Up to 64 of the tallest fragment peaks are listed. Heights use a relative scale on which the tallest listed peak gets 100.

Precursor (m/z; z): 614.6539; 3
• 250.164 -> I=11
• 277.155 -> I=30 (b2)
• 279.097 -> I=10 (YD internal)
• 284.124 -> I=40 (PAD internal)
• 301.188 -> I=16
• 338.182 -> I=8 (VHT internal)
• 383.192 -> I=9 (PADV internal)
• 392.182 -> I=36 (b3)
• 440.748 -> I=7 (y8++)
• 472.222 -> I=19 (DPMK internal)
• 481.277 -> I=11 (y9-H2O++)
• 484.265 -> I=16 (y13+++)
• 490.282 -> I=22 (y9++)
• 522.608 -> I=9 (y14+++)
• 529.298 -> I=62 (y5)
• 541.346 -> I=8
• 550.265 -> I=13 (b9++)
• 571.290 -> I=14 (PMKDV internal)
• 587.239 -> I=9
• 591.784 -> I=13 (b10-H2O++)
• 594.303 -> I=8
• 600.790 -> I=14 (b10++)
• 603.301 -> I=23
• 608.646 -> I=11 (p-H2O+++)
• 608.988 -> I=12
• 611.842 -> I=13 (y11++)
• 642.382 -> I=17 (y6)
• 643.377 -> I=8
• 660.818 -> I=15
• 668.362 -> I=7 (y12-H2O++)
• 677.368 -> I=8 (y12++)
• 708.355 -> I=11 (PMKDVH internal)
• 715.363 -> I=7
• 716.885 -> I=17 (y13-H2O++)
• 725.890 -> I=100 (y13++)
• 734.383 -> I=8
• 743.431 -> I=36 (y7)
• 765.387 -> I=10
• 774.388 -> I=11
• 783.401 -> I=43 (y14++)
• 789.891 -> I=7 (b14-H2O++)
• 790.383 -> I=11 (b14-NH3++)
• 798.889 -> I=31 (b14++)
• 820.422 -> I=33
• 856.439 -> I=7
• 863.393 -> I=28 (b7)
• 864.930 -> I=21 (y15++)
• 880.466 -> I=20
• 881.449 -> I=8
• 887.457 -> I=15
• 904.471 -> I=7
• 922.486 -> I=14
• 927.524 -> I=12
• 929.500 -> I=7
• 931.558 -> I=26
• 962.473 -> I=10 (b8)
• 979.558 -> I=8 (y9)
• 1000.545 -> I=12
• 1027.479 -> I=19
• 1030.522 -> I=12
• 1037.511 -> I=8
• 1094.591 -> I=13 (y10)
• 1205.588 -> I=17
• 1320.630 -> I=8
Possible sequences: {"LYDPMKDVHTLPADVK": "high"}
Calculated mass: 1840.9393 Da | Bond coverage: 12 of 15 | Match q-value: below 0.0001 | Protein: DNA polymerase I (polA, Q1D7R1) | Species: Myxococcus xanthus

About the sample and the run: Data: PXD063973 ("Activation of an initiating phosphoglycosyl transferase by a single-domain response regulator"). Sample from Myxococcus xanthus DK 1622. Conditions of this sample: strain: DK1622 background; material: cells. Proteolysis was carried out with trypsin. Which instrument and fragmentation? Orbitrap Exploris 480 and HCD.